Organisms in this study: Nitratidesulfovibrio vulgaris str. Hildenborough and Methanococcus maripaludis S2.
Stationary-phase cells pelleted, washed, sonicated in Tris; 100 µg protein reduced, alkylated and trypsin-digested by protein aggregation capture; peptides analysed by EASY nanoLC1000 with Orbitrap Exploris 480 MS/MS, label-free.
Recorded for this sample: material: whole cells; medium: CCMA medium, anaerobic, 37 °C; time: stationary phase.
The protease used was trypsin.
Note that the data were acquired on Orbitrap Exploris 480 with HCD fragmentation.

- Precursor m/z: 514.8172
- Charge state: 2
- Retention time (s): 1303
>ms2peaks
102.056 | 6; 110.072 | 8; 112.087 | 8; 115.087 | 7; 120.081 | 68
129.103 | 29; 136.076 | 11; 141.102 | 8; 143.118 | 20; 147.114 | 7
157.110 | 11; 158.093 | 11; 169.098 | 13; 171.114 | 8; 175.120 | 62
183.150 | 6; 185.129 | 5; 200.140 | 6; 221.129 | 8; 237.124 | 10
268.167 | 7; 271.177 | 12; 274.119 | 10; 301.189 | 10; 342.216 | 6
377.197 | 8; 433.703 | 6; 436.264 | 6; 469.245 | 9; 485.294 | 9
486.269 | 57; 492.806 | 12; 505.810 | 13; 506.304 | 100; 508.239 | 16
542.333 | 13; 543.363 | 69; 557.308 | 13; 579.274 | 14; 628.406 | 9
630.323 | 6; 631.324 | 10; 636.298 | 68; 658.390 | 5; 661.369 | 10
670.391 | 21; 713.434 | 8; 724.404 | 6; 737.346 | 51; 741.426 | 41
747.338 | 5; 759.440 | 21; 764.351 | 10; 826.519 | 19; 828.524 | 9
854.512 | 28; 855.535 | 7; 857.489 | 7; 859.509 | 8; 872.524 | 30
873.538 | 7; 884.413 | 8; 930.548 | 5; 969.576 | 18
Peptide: RLTDALALR [secure]
Precursor error: +5.8 ppm
Bond coverage: 8 of 8
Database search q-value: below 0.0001
Protein match: Uncharacterized protein (DVU_0495, Q72ES4)
Species: Nitratidesulfovibrio vulgaris
Neutral mass: 1027.620 Da
Annotated peaks: 112.087 imm(R-17), 157.110 y1-18, 158.093 y1-17, 175.120 y1, 185.129 int AL, 271.177 y2-17, 342.216 y3-17, 469.245 b4-17, 486.269 b4, 505.810 prec-18^2, 506.304 prec-17^2, 543.363 y5, 557.308 b5, 658.390 y6, 670.391 b6, 713.434 a7, 724.404 b7-17, 741.426 b7, 759.440 y7, 826.519 a8, 854.512 b8, 872.524 y8
Another precursor seems to contribute: GSFTGAMAMR (2+), giving 377.197 y3, 508.239 y4, 579.274 y5, 636.298 y6, 737.346 y7, 884.413 y8